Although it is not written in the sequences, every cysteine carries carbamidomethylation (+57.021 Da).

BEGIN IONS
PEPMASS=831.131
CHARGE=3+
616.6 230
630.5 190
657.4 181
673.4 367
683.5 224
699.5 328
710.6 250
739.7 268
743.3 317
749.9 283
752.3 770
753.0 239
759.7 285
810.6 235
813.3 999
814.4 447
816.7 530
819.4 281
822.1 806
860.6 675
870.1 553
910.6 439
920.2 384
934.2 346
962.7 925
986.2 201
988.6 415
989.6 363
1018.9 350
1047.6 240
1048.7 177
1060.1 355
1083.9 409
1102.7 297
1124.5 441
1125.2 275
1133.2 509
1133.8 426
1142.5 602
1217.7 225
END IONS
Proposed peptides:
- IIVEIGQPVQRGEVLTEGSIEPK | 99%
PTMs: none; Theoretical neutral mass: 2490.3694 Da; Share of listed intensity explained: 34%; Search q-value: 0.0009; Neutral mass: 2490.371 Da
Peaks accounted for:
b13++	710.6
b15++	816.7
y8	860.6
y16++	870.1
y17++	934.2
y18++	962.7
y19++	1018.9
b20++	1060.1
y20++	1083.9
b21++	1124.5
y21++	1133.2

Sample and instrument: Taxonomy: Staphylococcus aureus subsp. aureus str. Newman. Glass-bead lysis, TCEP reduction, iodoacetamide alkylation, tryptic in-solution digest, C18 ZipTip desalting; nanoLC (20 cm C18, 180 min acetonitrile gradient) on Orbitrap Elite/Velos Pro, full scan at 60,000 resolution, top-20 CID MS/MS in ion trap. Conditions of this sample: strain: Newman; material: cells; medium: chemically defined medium without methionine; treatment: methionine addition after methionine deprivation; dose: 10 mM methionine. Proteins were digested with trypsin. Expect fragment mass errors of up to 0.5 m/z.